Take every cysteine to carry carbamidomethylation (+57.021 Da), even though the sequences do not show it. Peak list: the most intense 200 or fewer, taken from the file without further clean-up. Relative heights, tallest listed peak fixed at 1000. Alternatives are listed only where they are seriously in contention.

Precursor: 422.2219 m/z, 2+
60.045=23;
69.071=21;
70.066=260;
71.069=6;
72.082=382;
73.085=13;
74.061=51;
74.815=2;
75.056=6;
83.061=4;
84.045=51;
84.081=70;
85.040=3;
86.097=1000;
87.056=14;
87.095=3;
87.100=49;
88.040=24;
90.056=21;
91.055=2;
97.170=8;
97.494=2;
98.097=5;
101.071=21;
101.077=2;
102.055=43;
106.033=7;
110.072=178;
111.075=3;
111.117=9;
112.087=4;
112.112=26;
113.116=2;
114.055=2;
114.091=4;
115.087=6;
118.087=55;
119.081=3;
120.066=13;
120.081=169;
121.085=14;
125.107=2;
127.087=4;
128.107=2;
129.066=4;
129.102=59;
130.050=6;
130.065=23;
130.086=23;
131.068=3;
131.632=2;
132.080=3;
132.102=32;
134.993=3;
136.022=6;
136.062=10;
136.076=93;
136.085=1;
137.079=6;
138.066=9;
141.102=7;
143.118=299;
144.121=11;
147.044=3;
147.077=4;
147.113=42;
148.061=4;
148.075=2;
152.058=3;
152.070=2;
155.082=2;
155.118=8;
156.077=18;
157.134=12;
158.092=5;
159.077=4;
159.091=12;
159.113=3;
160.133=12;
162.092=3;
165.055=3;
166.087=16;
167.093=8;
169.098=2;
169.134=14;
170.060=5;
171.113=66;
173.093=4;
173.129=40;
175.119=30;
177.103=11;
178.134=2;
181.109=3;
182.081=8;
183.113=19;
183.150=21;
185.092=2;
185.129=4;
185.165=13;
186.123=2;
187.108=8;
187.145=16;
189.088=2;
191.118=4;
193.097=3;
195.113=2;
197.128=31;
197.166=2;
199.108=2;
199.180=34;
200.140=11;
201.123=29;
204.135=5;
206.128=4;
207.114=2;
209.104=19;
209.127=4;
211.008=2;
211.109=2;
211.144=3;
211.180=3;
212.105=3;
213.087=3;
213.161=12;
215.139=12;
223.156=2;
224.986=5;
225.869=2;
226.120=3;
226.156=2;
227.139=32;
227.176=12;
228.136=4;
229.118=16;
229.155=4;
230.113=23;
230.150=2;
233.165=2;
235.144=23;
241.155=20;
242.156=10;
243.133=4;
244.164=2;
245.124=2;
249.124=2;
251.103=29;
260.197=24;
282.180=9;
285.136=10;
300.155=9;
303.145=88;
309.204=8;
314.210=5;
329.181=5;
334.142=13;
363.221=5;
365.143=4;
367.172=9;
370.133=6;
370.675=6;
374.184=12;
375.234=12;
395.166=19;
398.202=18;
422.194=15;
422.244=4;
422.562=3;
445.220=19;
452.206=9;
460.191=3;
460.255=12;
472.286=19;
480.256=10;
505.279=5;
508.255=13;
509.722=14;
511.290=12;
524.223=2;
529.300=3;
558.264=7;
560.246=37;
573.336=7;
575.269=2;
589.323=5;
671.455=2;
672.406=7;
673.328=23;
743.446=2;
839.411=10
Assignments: 166.087 (y1 +F), 303.145 (y2 +H), 374.184 (y3 +A), 445.220 (y4 +A), 560.246 (y5 +D), 673.328 (y6 +L), 171.113 (b2 +GL), 148.075 (y1-H2O), 285.136 (y2-H2O), 143.118 (a2), 181.109 (AH-CO internal), 199.180 (LL-CO internal), 201.123 (LD-CO internal), 209.104 (AH internal), 227.176 (LL internal), 229.118 (LD internal), 300.155 (LDA internal), 395.166 (DAAH internal), 86.097 (imm L/I), 88.040 (imm D), 110.072 (imm H), 120.081 (imm F), 87.100 (imm L/I M+1), 111.075 (imm H M+1), 121.085 (imm F M+1), 144.121 (a2 M+1)
Best match: GLLDAAHF
Chance of being right: 0.85
Alternatives: something else 0.15
Modifications: none; Formula: C39H58N10O11; Calculated mass: 842.4287 Da; Precursor error: +0.7 ppm; Share of listed intensity explained: 48%; Bond coverage: 6 of 7; Order not shown by the fragments: G1-L2

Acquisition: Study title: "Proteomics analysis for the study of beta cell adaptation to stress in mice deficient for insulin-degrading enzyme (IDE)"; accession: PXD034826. Sample species: Mus musculus. The digesting enzyme was trypsin. Analysis was carried out on timsTOF. Fragment peaks have been charge-reduced to 1+ wherever their charge could be determined.